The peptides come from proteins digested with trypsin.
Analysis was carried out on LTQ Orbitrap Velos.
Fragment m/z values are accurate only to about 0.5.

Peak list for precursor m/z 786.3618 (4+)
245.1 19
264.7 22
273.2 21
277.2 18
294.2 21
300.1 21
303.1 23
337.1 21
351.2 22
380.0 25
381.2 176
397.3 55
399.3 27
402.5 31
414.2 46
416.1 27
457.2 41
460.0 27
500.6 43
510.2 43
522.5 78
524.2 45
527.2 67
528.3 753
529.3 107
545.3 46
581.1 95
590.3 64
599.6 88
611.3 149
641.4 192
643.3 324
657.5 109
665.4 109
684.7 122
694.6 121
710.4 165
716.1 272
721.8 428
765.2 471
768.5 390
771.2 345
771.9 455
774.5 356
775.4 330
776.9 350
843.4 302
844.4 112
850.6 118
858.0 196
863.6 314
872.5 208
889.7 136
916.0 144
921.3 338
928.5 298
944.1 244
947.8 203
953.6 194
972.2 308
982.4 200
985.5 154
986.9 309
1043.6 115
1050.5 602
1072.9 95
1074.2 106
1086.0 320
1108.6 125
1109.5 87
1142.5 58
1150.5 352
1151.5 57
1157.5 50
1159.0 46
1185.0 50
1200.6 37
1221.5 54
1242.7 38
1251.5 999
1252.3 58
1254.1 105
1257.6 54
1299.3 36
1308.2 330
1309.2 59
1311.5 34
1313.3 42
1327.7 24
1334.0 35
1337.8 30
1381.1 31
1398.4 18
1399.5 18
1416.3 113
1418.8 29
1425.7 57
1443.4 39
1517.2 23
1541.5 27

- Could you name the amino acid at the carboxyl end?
  Arginine, written R.

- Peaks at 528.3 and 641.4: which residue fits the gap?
  gap=113.1; residue=leucine or isoleucine (L/I); residue mass=113.1

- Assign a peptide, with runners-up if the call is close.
  1) ALVLDC(cam)HYPEDEVGQEDEAESDIFSIR(+6), probability 0.99

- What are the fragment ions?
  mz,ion
1251.5,b22^2
528.3,y4
1050.5,b18^2
721.8,b12^2
1150.5,b20^2
771.2,b13^2
1308.2,b23^2
1086.0,y19^2 or b19^2
863.6,b15^2
986.9,y25^3
972.2,y8 or b8
843.4,y7
928.5,b16^2
641.4,y5
381.2,y3
850.6,y15^2
1043.6,y9
1416.3,y12 or b25-H2O^2
844.4,y7 M+1
657.5,b11^2
529.3,y4 M+1
599.6,b10^2
397.3,b4
510.2,y4-H2O
1313.3,b11
1541.5,b13
264.7,y4^2
294.2,y2

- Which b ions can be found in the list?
  b4, b10, b11, b12, b13, b15, b16, b18, b20, b22 and b23.

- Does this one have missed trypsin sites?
  No missed cleavages.

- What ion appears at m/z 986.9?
  The peak at m/z 986.9 belongs to y25^3, i.e. the last 25 residues (VLDCHYPEDEVGQEDEAESDIFSIR), charge 3+.